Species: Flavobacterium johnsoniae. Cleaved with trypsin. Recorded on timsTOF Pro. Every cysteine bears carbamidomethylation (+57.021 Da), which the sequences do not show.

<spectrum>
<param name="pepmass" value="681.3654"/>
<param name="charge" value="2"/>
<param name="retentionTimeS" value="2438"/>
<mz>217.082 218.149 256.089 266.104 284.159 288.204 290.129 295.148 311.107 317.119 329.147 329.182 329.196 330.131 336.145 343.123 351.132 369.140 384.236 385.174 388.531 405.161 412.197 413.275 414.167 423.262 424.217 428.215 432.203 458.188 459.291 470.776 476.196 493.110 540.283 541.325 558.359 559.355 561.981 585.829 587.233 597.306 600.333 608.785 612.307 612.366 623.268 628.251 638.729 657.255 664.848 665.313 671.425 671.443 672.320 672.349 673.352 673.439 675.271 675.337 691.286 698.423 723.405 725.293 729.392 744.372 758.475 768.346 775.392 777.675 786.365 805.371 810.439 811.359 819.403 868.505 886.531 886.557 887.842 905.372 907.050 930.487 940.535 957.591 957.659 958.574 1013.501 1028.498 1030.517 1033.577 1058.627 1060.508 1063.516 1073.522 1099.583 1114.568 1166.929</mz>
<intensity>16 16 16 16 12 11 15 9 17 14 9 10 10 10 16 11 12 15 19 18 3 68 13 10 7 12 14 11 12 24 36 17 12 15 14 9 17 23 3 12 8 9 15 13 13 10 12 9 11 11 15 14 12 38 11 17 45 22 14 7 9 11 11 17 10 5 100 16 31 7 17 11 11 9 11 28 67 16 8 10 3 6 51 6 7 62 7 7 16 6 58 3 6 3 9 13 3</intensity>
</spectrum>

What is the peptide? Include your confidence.
SSETAQSLVLQAK
Confidence: 99%

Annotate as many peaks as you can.
218.149 [y2], 329.182 [y3-NH3], 405.161 [b4], 413.275 [int SLVL], 458.188 [b5-H2O], 459.291 [y4], 470.776 [y9-NH3++], 476.196 [b5], 558.359 [y5], 587.233 [b6-NH3], 671.443 [y6], 691.286 [b7], 758.475 [y7], 786.365 [b8-H2O], 886.531 [y8], 940.535 [y9-NH3], 1058.627 [y10]